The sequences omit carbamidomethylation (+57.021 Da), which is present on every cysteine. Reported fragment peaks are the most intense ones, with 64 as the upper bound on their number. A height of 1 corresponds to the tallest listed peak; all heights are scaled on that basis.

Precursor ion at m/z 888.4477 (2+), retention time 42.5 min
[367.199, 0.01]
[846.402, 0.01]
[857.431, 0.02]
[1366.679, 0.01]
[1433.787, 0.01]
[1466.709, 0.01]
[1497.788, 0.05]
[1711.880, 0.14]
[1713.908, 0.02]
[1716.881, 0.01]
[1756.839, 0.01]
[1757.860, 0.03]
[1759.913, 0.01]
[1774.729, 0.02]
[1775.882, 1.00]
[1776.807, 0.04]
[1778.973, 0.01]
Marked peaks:
367.199 → y3
1497.788 → y13
846.402 → b7
1466.709 → b13
1433.787 → y13-CH4SO
1775.882 → parent
Proposed peptide: YDNRPSLFM[Oxidation]LGVGYK [90%]
Chemical formula: C81H122N20O23S
Theoretical neutral mass: 1774.8712 Da
Precursor mass error: +5.4 ppm
Explained intensity: 77%
Bonds covered: 4 of 14
Neutral mass: 1774.881 Da
Stretches of unproven order: Y1-D2, N3-L7, F8-V12, Y14-K15

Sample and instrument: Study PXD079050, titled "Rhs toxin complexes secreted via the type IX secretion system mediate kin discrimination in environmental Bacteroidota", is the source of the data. Taxonomy: Chryseobacterium nematophagum. The proteins were cleaved with trypsin. These spectra were measured on timsTOF HT.